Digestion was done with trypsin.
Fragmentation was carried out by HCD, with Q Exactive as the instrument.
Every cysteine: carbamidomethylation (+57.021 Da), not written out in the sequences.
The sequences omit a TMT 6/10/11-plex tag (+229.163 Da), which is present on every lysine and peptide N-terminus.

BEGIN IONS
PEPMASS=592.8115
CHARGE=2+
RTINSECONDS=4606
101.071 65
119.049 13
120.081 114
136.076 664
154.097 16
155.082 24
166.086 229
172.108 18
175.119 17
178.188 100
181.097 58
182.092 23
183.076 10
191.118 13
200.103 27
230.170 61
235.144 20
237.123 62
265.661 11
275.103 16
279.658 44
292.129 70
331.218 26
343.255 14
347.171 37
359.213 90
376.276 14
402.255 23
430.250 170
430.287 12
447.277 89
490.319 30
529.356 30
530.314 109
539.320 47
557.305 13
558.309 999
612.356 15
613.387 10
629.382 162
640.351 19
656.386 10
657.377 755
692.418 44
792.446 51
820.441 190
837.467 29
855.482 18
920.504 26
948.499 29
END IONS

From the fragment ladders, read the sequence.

Precursor m/z = 592.8115, charge = 2+, neutral mass = 1183.608 Da.

The b ions, taken from the N-terminus, build up from a proton (1.007):
b1 359.213: +358.206 = E with the terminal +229.16
b2 430.250: +71.037 = A
b3 558.309: +128.059 = Q
b4 657.377: +99.068 = V
b5 820.441: +163.064 = Y
b6 948.499: +128.058 = Q
Difference between MH+ less water and the last b ion: 218.11 = possibly A + F (order not shown)

Putting the steps together: EAQVYQ<gap 218.11>. This is not a full sequence.

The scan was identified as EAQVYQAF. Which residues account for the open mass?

218.11: AF, 218.106 by calculation
The whole peptide comes to 1183.608 Da, against 1183.608 measured.

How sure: 99%
Annotated peaks:
101.071  imm. Q
120.081  imm. F
136.076  imm. Y
166.086  y1
172.108  internal AQ-CO
200.103  internal AQ
230.170  whole tag
237.123  y2
292.129  internal YQ
331.218  a1
347.171  y3-H2O
359.213  b1
402.255  a2
430.250  b2
530.314  a3
558.309  b3
629.382  a4
640.351  b4-NH3
657.377  b4
792.446  a5
820.441  b5
920.504  a6
948.499  b6